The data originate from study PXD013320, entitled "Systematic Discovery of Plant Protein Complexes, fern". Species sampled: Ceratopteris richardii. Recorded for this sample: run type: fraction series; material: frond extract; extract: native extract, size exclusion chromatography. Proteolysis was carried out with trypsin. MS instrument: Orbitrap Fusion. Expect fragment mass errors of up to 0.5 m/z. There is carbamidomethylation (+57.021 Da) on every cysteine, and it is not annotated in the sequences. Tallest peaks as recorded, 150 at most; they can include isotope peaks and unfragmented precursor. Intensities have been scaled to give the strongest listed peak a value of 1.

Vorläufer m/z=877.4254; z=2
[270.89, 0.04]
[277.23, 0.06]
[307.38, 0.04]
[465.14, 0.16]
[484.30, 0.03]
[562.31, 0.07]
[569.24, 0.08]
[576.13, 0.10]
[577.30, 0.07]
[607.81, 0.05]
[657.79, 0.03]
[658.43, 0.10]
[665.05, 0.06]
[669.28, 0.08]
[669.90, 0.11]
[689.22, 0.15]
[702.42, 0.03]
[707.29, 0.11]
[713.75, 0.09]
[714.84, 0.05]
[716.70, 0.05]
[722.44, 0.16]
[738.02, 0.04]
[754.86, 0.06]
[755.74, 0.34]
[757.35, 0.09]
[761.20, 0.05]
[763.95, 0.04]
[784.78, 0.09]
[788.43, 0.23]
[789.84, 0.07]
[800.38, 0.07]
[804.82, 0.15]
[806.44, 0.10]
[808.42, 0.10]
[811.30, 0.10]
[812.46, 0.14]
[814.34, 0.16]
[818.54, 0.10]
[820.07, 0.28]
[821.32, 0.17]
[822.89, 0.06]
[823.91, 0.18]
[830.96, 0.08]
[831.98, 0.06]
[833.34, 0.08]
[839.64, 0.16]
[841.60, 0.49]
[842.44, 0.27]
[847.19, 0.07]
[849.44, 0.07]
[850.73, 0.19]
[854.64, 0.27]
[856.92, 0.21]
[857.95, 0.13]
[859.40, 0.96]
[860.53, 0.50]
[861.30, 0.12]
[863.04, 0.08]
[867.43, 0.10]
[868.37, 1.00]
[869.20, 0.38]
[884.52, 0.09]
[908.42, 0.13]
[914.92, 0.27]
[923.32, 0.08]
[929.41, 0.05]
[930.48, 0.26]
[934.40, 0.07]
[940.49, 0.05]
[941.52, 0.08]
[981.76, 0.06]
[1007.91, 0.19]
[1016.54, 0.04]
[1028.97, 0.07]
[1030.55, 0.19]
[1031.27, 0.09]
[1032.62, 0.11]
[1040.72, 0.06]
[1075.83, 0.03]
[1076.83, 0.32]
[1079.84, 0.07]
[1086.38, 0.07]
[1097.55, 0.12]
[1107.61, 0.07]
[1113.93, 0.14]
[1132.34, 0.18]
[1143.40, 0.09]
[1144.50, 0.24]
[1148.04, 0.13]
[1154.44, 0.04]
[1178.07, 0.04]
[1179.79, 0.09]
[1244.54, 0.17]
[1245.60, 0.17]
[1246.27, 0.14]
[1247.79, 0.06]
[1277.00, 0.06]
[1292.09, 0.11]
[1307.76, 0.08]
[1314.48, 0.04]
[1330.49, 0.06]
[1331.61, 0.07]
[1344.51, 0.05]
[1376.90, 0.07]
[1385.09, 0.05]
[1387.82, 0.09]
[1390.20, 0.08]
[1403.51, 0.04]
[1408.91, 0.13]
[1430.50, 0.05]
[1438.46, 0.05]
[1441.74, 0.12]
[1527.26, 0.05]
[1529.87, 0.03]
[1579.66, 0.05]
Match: QQGPVTLTDGSTYVCK
Probability correct: 99%
Calculated mass: 1752.8352 Da
Matched intensity: 18%
Bond coverage: 7 of 15
Observed mass: 1752.836 Da
Assigned peaks: 569.24 (y4), 757.35 (y6), 814.34 (y7), 929.41 (y8), 465.14 (y8^2), 1030.55 (y9), 1143.40 (y10), 1244.54 (y11), 940.49 (b9), 707.29 (b7-NH3), 808.42 (b8-NH3), 923.32 (b9-NH3), 1330.49 (b13-H2O), 1331.61 (b13-NH3), 868.37 (parent-H2O^2), 1245.60 (y11 isotope)